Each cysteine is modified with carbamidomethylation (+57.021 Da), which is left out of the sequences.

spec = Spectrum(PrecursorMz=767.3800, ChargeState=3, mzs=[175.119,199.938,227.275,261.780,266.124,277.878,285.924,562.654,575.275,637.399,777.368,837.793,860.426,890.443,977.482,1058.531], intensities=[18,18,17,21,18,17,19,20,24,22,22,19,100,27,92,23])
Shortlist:
1) RPTGTSPYPTHQSITTPESSR: 90%
Mods: none
Molecular formula: C97H154N30O35
Monoisotopic mass: 2299.1193 Da
Explained intensity: 68%
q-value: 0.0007
Protein match: 37S ribosomal protein mrp51 (BJF96_g8574, A0A2J8F1V8)
Position in protein: 42-62
Neutral mass: 2299.118 Da
Fragment ions:
b8	860.426
y9	977.482
y8	890.443
y5	575.275
b10	1058.531
y7	777.368
y1	175.119
HQ internal	266.124

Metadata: The origin of the sample is Verticillium dahliae JR2. Recorded for this sample: strain: JR2; material: mycelium; medium: potato dextrose medium; time: 72 h growth; extract: GFP-Trap affinity pull-down. Peptides were generated by digestion with trypsin. Acquisition instrument: Q Exactive HF. These are deconvoluted peaks, so an ion of higher charge, the precursor included, can appear at its 1+ m/z.